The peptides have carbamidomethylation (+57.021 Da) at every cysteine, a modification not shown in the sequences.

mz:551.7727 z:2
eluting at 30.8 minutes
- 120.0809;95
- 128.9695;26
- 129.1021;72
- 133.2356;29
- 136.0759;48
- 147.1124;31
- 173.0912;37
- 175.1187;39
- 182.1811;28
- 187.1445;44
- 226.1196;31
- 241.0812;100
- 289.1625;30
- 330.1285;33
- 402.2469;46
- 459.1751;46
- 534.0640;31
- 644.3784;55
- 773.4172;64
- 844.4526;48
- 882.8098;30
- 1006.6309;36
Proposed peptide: (ac)-SEAEEILNR
Confidence in the match: 0.99
Modifications: acetylation on the N-terminus
Formula: C45H75N13O19
Calculated mass: 1101.5302 Da
Bonds covered: 6 of 8
Precursor neutral mass: 1101.531 Da
Order not shown by the fragments: S1-E2, E5-I6
What each peak is:
- y1 +R, 175.1187
- y2 +N, 289.1625
- y3 +L, 402.2469
- y5 +EI, 644.3784
- y6 +E, 773.4172
- y7 +A, 844.4526
- b3 +(ac)-SEA, 330.1285
- b4 +E, 459.1751
- b2-H2O, 241.0812

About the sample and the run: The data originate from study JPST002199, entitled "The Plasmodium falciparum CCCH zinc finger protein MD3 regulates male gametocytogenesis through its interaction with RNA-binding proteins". Protease used: trypsin. Which fragmentation method? HCD.